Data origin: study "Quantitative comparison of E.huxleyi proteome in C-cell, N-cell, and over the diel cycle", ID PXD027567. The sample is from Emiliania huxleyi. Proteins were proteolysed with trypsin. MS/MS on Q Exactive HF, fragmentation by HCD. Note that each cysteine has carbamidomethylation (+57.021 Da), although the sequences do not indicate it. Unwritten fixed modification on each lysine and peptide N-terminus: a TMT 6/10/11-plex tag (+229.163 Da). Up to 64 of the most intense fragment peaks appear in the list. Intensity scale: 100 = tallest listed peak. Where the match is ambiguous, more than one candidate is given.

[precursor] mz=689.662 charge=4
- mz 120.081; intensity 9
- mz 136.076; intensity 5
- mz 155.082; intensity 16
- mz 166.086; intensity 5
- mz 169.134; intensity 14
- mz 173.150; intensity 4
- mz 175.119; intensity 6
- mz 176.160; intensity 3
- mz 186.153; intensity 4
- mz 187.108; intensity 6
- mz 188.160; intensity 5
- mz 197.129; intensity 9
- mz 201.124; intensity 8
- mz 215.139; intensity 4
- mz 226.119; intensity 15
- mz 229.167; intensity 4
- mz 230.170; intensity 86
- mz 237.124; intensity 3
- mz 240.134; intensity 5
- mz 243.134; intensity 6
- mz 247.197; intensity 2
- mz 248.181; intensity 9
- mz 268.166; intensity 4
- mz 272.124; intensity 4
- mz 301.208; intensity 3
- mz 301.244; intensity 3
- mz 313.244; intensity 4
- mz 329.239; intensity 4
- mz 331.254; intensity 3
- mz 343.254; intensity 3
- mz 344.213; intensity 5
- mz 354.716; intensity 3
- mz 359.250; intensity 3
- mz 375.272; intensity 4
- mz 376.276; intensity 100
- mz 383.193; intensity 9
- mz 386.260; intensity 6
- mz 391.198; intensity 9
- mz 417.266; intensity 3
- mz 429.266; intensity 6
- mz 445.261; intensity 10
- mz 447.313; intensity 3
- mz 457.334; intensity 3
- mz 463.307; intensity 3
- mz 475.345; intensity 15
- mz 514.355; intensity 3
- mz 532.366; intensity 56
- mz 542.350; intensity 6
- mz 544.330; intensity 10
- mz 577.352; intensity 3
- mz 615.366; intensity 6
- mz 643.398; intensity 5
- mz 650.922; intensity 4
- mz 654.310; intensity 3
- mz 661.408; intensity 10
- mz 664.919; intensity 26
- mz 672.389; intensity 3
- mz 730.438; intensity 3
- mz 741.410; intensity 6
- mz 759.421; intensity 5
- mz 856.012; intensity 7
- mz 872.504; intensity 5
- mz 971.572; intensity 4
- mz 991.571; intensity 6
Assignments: y1+ at 376.276 | y2+ at 475.345 | y3+ at 532.366 | y4+ at 661.408 | b1+ at 344.213 | b2+ at 445.261 | b3+ at 544.330 | b4+ at 615.366 | b5+ at 672.389 | b6+ at 759.421 | b7+ at 872.504 | b8+ at 971.572 | b9++ at 664.919 | b13++ at 856.012 | b16++ at 991.571 | y1-NH3+ at 359.250 | y2-H2O+ at 457.334 | y3-H2O+ at 514.355 | y4-H2O+ at 643.398 | b6-H2O+ at 741.410 | a2+ at 417.266 | PV-CO internal at 169.134 | PV internal at 197.129 | TV internal at 201.124 | LE-CO internal at 215.139 | LE internal at 243.134 | PVA internal at 268.166 | DVG internal at 272.124 | PVAD internal at 383.193 | intact tag at 230.170
Leading candidate: NTVAGSLVKPVADVGDLEGVK [almost certain]
Modified residues: only the fixed ones; Elemental formula: C114[13C]12H214N27[15N]3O37; Matched intensity: 71%; Neutral mass: 2754.619 Da; Order taken from the database: P10-D13, V14-D16